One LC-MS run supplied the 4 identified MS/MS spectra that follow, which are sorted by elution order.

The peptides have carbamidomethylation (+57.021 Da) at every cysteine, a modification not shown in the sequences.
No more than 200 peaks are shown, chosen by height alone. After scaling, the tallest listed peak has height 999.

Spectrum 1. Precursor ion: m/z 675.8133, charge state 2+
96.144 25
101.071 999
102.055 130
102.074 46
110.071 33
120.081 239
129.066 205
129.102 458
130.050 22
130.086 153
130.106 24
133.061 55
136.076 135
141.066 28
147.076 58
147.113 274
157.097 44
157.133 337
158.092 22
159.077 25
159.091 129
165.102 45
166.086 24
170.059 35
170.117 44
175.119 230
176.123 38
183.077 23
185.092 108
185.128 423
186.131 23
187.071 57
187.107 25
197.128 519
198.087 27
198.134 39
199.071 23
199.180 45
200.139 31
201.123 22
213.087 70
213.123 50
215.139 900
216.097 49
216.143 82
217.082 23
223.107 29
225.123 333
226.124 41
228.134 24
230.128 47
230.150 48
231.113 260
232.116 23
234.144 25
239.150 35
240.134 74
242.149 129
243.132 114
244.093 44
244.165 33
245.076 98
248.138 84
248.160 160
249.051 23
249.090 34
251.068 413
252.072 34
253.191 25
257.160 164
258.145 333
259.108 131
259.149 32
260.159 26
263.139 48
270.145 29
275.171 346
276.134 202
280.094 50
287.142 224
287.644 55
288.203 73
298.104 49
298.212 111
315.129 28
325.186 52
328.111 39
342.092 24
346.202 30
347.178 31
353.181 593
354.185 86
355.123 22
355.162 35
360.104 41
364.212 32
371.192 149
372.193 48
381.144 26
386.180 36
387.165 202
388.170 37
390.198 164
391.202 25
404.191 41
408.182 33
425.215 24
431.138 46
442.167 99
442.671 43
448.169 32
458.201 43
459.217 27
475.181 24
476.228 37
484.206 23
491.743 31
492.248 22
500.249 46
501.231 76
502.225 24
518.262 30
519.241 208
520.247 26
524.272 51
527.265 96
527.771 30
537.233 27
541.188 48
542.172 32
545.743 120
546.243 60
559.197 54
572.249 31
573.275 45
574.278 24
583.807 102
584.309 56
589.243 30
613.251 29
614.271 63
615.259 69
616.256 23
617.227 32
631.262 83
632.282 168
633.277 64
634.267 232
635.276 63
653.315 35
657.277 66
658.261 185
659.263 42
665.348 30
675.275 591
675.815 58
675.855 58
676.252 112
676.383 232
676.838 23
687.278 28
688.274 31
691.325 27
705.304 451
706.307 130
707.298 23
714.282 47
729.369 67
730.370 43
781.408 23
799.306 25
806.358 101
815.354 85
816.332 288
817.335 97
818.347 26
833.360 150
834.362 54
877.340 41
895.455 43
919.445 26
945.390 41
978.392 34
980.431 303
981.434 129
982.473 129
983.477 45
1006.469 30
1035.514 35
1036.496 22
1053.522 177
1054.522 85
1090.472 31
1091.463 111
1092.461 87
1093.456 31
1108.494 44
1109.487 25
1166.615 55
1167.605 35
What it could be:
#1 E[+14.0157]VQFQADEDQK (probable)
Mass error: +1.6 ppm
Bonds covered: 9 of 10
Measured neutral mass: 1349.612 Da
Residues the ladder does not order: E1-V2
Fragment matches:
| m/z | ion |
|---|---|
| 101.071 | imm Q |
| 102.055 | imm E |
| 102.074 | imm Q iso1 |
| 120.081 | imm F |
| 129.102 | y1-H2O |
| 130.086 | y1-NH3 |
| 130.106 | y1-H2O iso1 |
| 147.113 | y1 |
| 215.139 | a2 |
| 216.143 | a2 iso1 |
| 225.123 | b2-H2O |
| 226.124 | b2-H2O iso1 |
| 243.132 | b2 |
| 257.160 | y2-H2O |
| 258.145 | y2-NH3 |
| 259.149 | y2-NH3 iso1 |
| 275.171 | y2 |
| 315.129 | int. QAD |
| 342.092 | int. DED-H2O |
| 353.181 | b3-H2O |
| 354.185 | b3-H2O iso1 |
| 360.104 | int. DED |
| 371.192 | b3 |
| 372.193 | b3 iso1 |
| 390.198 | y3 |
| 391.202 | y3 iso1 |
| 404.191 | int. QFQ |
| 408.182 | y7-H2O 2+ |
| 431.138 | int. ADED |
| 500.249 | b4-H2O |
| 501.231 | b4-NH3 |
| 518.262 | b4 |
| 519.241 | y4 |
| 520.247 | y4 iso1 |
| 545.743 | y9-H2O 2+ |
| 546.243 | y9-H2O 2+ iso1 |
| 634.267 | y5 |
| 635.276 | y5 iso1 |
| 675.815 | p 2+ |
| 688.274 | y6-NH3 |
| 705.304 | y6 |
| 706.307 | y6 iso1 |
| 815.354 | b7-NH3 |
| 816.332 | y7-NH3 |
| 817.335 | y7-NH3 iso1 |
| 833.360 | y7 |
| 834.362 | y7 iso1 |
| 980.431 | y8 |
| 981.434 | y8 iso1 |
| 1090.472 | y9-H2O |
| 1091.463 | y9-NH3 |
| 1092.461 | y9-NH3 iso1 |
| 1093.456 | y9-NH3 iso2 |
| 1108.494 | y9 |

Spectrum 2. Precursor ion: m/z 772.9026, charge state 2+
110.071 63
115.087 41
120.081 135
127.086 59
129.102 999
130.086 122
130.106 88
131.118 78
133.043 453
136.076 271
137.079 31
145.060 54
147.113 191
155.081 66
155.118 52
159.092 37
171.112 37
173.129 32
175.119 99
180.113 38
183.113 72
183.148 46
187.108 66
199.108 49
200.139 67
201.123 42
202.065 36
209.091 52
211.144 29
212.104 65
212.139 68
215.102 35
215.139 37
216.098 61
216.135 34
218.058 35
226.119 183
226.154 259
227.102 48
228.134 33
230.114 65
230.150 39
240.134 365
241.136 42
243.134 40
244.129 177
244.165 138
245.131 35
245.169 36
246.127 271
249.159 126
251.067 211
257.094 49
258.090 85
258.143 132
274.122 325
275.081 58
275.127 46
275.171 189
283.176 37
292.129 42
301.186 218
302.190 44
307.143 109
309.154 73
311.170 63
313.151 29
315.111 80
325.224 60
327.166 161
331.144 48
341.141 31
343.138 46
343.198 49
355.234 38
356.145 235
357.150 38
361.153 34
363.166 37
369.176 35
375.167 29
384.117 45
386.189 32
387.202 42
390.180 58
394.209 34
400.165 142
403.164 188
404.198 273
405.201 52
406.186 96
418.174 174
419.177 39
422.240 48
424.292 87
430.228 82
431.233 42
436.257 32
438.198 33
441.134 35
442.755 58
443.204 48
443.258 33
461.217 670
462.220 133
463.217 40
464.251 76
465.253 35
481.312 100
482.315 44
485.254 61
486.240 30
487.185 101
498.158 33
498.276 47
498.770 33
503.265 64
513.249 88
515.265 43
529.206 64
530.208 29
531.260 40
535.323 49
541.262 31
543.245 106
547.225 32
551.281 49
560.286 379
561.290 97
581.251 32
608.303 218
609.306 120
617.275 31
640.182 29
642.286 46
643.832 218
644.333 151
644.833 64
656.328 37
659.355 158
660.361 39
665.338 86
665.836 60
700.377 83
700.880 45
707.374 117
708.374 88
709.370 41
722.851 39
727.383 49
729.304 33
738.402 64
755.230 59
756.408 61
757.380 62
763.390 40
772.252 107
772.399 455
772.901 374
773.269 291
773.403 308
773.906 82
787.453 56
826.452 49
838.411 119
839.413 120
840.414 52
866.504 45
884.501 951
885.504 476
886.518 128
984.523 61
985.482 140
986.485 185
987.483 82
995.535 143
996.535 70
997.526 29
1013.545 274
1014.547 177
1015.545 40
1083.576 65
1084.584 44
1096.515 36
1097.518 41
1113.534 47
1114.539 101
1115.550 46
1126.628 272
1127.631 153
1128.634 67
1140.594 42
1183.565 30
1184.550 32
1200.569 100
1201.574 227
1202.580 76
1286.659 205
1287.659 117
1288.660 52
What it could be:
#1 GSICLEPKVVGPCK via the M+1 peak (secure)
Bonds covered: 12 of 13
Measured neutral mass: 1543.791 Da (M+1 peak)
Residues the ladder does not order: G1-S2
Fragment matches:
| m/z | ion |
|---|---|
| 129.102 | y1-H2O |
| 130.086 | y1-NH3 |
| 130.106 | y1-H2O iso1 |
| 133.043 | imm C(cam) |
| 145.060 | b2 |
| 147.113 | y1 |
| 230.150 | a3 |
| 240.134 | b3-H2O |
| 241.136 | b3-H2O iso1 |
| 258.143 | b3 |
| 307.143 | y2 |
| 315.111 | int. GPC |
| 325.224 | int. PKV |
| 361.153 | int. SIC |
| 386.189 | y3-H2O |
| 390.180 | a4 |
| 400.165 | b4-H2O |
| 403.164 | int. CLE |
| 404.198 | y3 |
| 405.201 | y3 iso1 |
| 418.174 | b4 |
| 419.177 | b4 iso1 |
| 424.292 | int. PKVV |
| 442.755 | y8 2+ |
| 443.204 | y4-H2O |
| 443.258 | y8 2+ iso1 |
| 461.217 | y4 |
| 462.220 | y4 iso1 |
| 481.312 | int. PKVVG |
| 482.315 | int. PKVVG iso1 |
| 503.265 | a5 |
| 513.249 | b5-H2O |
| 531.260 | b5 |
| 560.286 | y5 |
| 561.290 | y5 iso1 |
| 642.286 | b6-H2O |
| 643.832 | y11 2+ |
| 644.333 | y11 2+ iso1 |
| 644.833 | y11 2+ iso2 |
| 659.355 | y6 |
| 660.361 | y6 iso1 |
| 700.377 | y12 2+ |
| 700.880 | y12 2+ iso1 |
| 763.390 | p-H2O 2+ |
| 772.399 | p 2+ |
| 772.901 | p 2+ iso1 |
| 773.403 | p 2+ iso2 |
| 773.906 | p 2+ iso3 |
| 787.453 | y7 |
| 884.501 | y8 |
| 885.504 | y8 iso1 |
| 984.523 | b9 |
| 995.535 | y9-H2O |
| 996.535 | y9-H2O iso1 |
| 1013.545 | y9 |
| 1014.547 | y9 iso1 |
| 1015.545 | y9 iso2 |
| 1083.576 | b10 |
| 1084.584 | b10 iso1 |
| 1126.628 | y10 |
| 1127.631 | y10 iso1 |
| 1128.634 | y10 iso2 |
| 1286.659 | y11 |
| 1287.659 | y11 iso1 |
| 1288.660 | y11 iso2 |

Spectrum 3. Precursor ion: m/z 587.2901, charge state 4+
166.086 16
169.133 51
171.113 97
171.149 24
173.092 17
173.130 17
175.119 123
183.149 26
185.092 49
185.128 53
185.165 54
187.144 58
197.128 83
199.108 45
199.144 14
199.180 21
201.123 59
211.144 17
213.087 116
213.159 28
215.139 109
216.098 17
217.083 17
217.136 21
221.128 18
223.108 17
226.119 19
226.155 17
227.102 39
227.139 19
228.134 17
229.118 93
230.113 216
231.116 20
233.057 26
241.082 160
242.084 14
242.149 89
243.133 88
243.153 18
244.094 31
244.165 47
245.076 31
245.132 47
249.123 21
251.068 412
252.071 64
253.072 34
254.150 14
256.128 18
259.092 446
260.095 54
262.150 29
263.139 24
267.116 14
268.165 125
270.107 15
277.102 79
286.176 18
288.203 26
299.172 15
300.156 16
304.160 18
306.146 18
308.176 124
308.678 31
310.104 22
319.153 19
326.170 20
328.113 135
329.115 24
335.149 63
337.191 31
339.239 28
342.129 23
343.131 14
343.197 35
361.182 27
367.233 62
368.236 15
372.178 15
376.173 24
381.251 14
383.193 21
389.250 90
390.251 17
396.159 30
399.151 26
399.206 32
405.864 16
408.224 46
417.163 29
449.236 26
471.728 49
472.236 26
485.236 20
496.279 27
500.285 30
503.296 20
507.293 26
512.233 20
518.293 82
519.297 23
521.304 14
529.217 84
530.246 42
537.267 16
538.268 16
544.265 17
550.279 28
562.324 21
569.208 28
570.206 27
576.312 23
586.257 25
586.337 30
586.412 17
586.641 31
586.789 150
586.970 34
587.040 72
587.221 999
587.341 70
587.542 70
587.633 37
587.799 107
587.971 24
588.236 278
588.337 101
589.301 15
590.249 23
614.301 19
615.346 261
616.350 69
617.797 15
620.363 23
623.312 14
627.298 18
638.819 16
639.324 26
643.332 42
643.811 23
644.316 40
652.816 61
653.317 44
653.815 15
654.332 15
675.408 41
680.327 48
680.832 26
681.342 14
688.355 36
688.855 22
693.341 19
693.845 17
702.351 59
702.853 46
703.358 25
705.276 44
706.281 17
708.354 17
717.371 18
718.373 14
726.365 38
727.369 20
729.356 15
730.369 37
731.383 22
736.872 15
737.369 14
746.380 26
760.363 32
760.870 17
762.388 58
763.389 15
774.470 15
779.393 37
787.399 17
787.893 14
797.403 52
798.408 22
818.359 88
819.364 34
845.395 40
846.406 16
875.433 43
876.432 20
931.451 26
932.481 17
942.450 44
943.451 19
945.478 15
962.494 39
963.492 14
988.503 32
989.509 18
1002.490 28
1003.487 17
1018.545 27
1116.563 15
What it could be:
#1 KFEEEKGHFTAVPDDPETLR via the M+1 peak (probable)
Bonds covered: 9 of 19
Measured neutral mass: 2345.131 Da (M+1 peak)
Residues the ladder does not order: K1-A11
Fragment matches:
| m/z | ion |
|---|---|
| 175.119 | y1 |
| 288.203 | y2 |
| 299.172 | y5-H2O 2+ |
| 308.176 | y5 2+ |
| 308.678 | y5 2+ iso1 |
| 389.250 | y3 |
| 390.251 | y3 iso1 |
| 471.728 | y8 2+ |
| 500.285 | y4-H2O |
| 518.293 | y4 |
| 519.297 | y4 iso1 |
| 587.040 | p 4+ |
| 615.346 | y5 |
| 616.350 | y5 iso1 |
| 643.811 | b11-H2O 2+ |
| 644.316 | b11-H2O 2+ iso1 |
| 652.816 | b11 2+ |
| 653.317 | b11 2+ iso1 |
| 653.815 | b11 2+ iso2 |
| 693.341 | b12-H2O 2+ |
| 693.845 | b12-H2O 2+ iso1 |
| 702.351 | b12 2+ |
| 702.853 | b12 2+ iso1 |
| 703.358 | b12 2+ iso2 |
| 730.369 | y6 |
| 845.395 | y7 |
| 846.406 | y7 iso1 |
| 942.450 | y8 |
| 943.451 | y8 iso1 |

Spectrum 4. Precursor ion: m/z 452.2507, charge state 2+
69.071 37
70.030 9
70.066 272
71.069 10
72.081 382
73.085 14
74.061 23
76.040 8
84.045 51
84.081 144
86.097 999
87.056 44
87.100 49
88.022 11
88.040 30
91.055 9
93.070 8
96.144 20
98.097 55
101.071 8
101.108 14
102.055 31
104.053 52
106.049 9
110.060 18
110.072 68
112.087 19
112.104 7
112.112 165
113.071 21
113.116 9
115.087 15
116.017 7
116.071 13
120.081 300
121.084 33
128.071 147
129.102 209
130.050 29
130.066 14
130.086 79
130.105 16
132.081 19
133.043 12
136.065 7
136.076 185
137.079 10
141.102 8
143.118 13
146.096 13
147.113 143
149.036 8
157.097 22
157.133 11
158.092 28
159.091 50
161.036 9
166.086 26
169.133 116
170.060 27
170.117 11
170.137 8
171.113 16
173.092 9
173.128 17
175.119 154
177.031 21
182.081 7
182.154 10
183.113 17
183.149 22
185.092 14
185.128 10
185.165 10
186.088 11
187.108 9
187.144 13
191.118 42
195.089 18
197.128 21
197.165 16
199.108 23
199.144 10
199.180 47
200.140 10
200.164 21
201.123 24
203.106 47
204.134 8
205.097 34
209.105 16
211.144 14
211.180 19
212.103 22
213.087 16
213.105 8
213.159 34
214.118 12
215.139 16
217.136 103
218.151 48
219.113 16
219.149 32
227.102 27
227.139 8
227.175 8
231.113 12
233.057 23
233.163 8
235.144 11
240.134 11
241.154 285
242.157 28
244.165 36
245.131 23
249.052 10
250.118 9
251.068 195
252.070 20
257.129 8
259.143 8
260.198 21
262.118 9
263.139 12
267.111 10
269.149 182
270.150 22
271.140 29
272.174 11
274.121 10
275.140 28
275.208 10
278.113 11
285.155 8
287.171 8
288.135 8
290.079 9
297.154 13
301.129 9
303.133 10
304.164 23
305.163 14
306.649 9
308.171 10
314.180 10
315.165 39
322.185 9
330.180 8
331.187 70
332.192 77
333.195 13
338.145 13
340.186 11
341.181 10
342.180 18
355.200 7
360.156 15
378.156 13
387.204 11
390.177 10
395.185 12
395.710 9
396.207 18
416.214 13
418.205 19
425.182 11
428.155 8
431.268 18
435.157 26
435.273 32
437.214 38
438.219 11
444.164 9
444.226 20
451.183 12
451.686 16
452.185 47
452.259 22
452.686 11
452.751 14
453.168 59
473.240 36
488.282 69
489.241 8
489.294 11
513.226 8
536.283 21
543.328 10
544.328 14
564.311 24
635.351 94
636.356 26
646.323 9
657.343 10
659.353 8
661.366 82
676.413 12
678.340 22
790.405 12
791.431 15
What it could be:
#1 [+26.0157]-IEFGVNAK (probable)
Mass error: +0.8 ppm
Bonds covered: 6 of 7
Measured neutral mass: 902.487 Da
Residues the ladder does not order: I1-E2
Fragment matches:
| m/z | ion |
|---|---|
| 72.081 | imm V |
| 73.085 | imm V iso1 |
| 84.045 | imm E-H2O |
| 84.081 | imm K-NH3 |
| 86.097 | imm L/I |
| 87.056 | imm N |
| 87.100 | imm L/I iso1 |
| 101.108 | imm K |
| 102.055 | imm E |
| 112.112 | a1 |
| 113.116 | a1 iso1 |
| 120.081 | imm F |
| 121.084 | imm F iso1 |
| 129.102 | y1-H2O |
| 130.086 | y1-NH3 |
| 147.113 | y1 |
| 157.097 | int. GV |
| 158.092 | int. NA-CO |
| 186.088 | int. NA |
| 200.140 | y2-H2O |
| 201.123 | y2-NH3 |
| 205.097 | int. FG |
| 214.118 | int. VN |
| 218.151 | y2 |
| 241.154 | a2 |
| 242.157 | a2 iso1 |
| 269.149 | b2 |
| 270.150 | b2 iso1 |
| 271.140 | int. GVN |
| 285.155 | int. VNA |
| 304.164 | int. FGV |
| 314.180 | y3-H2O |
| 315.165 | y3-NH3 |
| 332.192 | y3 |
| 333.195 | y3 iso1 |
| 342.180 | int. GVNA |
| 416.214 | b3 |
| 418.205 | int. FGVN |
| 473.240 | b4 |
| 488.282 | y5 |
| 635.351 | y6 |
| 636.356 | y6 iso1 |

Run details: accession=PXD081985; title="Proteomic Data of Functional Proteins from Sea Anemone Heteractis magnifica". Sample details: organism: Heteractis magnifica; material: tentacle tissue. Proteins were cut into peptides with trypsin. Data were collected with HCD fragmentation on Q Exactive.